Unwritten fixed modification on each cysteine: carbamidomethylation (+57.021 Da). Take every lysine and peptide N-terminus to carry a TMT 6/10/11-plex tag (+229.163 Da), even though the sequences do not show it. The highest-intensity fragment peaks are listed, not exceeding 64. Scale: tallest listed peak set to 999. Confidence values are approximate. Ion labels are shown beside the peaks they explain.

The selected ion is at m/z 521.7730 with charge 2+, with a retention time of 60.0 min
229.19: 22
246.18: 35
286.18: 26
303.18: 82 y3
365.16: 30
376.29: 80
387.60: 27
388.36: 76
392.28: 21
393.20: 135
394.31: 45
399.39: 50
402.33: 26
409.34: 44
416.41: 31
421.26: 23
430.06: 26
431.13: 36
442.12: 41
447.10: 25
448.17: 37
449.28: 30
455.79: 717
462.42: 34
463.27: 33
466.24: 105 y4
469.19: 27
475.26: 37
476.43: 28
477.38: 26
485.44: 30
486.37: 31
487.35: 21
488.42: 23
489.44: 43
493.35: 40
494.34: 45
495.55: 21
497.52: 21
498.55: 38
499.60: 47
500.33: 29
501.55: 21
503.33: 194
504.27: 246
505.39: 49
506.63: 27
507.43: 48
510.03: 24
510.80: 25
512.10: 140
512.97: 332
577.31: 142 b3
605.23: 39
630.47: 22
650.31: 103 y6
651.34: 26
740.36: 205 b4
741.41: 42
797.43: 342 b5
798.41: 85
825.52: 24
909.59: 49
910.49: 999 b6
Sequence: YPSYGLN
Confidence: 95%
Elemental formula: C46[13C]4H72N9[15N]O14; Theoretical neutral mass: 1041.5334 Da; Backbone bonds with an ion: 5 of 6; Protein match: Kappa-casein (CSN3, P02668); Measured neutral mass: 1041.531 Da; Cleavage: one end was not made by the enzyme

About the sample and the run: The sample analysed here came from Homo sapiens. Sample conditions: strain: SK-N-SH; material: cells; extract: streptavidin enrichment of probe-labelled proteins, tryptic peptides; fraction: fraction 2. The protease used was trypsin. Fragment spectra were generated by CID and measured on Orbitrap Fusion.